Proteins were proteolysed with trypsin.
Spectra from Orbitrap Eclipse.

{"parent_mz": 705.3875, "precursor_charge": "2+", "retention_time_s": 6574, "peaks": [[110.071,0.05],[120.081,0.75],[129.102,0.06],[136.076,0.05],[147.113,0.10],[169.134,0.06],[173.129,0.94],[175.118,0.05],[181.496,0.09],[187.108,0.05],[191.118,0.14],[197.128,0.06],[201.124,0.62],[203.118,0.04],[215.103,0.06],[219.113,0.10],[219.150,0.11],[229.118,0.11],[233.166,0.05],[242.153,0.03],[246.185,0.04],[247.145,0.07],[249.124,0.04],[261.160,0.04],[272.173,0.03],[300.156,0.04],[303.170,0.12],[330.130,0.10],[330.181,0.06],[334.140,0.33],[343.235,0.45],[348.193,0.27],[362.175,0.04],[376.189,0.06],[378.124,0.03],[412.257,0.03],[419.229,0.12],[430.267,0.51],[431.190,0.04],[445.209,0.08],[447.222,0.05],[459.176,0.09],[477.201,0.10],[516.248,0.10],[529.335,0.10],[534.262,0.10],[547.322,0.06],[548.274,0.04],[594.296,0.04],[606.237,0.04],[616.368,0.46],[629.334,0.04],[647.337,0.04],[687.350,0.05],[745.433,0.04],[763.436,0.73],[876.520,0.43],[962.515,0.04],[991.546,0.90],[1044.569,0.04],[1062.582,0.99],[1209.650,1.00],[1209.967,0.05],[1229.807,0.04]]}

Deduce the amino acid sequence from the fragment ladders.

The precursor ion at m/z 705.3875 carries charge 2+, so its neutral mass is 1408.760 Da.

We read the y series from the C-terminus, starting from water plus a proton (19.018):
y1 147.113: +128.095 = K
y2 246.185: +99.072 = V
y3 343.235: +97.050 = P
y4 430.267: +87.032 = S
y5 529.335: +99.068 = V
y6 616.368: +87.033 = S
y7 763.436: +147.068 = F
y8 876.520: +113.084 = L/I
y9 991.546: +115.026 = D
y10 1062.582: +71.036 = A
y11 1209.650: +147.068 = F
Mass difference, last y ion to MH+: 200.12 = a mass that would fit L/I + S, or T + V

Starting from a proton (1.007), the b series reads from the N-terminus:
b2 201.124: +200.117 = a mass that would fit L/I + S, or T + V
b3 348.193: +147.069 = F
b4 419.229: +71.036 = A
b5 534.262: +115.033 = D
b6 647.337: +113.075 = L/I

So far the sequence reads <200.117>FADLFSVSPVK, with masses in place of the unread parts. Read L as L or I.

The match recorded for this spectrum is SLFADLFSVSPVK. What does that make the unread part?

SL weighs 200.116, for the gap of 200.117.
Its calculated mass is 1408.760 Da, and the precursor gives 1408.760.

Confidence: firm
Annotation: 147.113 = y1 +K, 246.185 = y2 +V, 343.235 = y3 +P, 430.267 = y4 +S, 529.335 = y5 +V, 616.368 = y6 +S, 763.436 = y7 +F, 876.520 = y8 +L, 991.546 = y9 +D, 1062.582 = y10 +A, 1209.650 = y11 +F, 201.124 = b2 +SL, 348.193 = b3 +F, 419.229 = b4 +A, 534.262 = b5 +D, 647.337 = b6 +L, 129.102 = y1-H2O, 412.257 = y4-H2O, 745.433 = y7-H2O, 1044.569 = y10-H2O, 330.181 = b3-H2O, 516.248 = b5-H2O, 629.334 = b6-H2O, 173.129 = a2, 169.134 = PV-CO internal, 187.108 = SV internal, 191.118 = FA-CO internal, 197.128 = PV internal, 219.113 = FA internal, 229.118 = DL internal, 233.166 = LF-CO internal, 261.160 = LF internal, 300.156 = ADL internal, 334.140 = FAD internal, 376.189 = DLF internal, 447.222 = LFAD internal, 120.081 = imm. F